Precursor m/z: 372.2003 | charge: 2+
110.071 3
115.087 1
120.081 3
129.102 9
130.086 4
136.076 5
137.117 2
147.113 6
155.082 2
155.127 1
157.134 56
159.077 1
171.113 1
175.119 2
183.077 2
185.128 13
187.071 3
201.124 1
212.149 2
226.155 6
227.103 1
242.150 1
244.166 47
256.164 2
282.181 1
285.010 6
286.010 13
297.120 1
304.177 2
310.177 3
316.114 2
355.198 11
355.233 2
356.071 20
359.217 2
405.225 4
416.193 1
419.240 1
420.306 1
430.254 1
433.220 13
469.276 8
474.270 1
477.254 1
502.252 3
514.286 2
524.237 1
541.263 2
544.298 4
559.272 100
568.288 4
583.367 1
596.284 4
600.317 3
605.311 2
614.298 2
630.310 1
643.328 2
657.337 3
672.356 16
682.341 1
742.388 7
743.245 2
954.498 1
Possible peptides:
  ALGEEPK, 0.95
Mods: none; Bonds covered: 5 of 6; Protein: Biotin--protein ligase (HLCS, P50747); Location: 68-74; Species: Homo sapiens; Observed mass: 742.386 Da
Fragment ions:
* 147.11 = y1
* 244.17 = y2
* 502.25 = y4
* 559.27 = y5
* 672.36 = y6
* 185.13 = b2
* 242.15 = b3
* 129.10 = y1-H2O
* 130.09 = y1-NH3
* 226.16 = y2-H2O
* 355.20 = y3-H2O
* 541.26 = y5-H2O
* 157.13 = a2
* 159.08 = internal GE-CO
* 171.11 = internal LG
* 187.07 = internal GE
* 227.10 = internal EP
* 316.11 = internal GEE

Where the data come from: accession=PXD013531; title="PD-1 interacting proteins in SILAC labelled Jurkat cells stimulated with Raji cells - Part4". The analysed material came from Homo sapiens. The study identifies proteins that interact with PD-1 in Jurkat T cells expressing Twin-Strep-tagged PD-1 after contact with SILAC heavy-labelled Raji B cells, expressing or lacking PD-L1, that present the superantigen SEE. Cells were analysed before stimulation and after 2 min of stimulation, in three independent replicates. Sample details: strain: Jurkat T cells with heavy-labelled Raji B cells; material: PD-1-OST affinity-purified complexes from cell lysate; extract: Strep-Tactin affinity purification. The proteins underwent trypsin digestion. Mass spectrometer: Orbitrap Fusion Lumos. Fragment peaks have been charge-reduced to 1+ wherever their charge could be determined.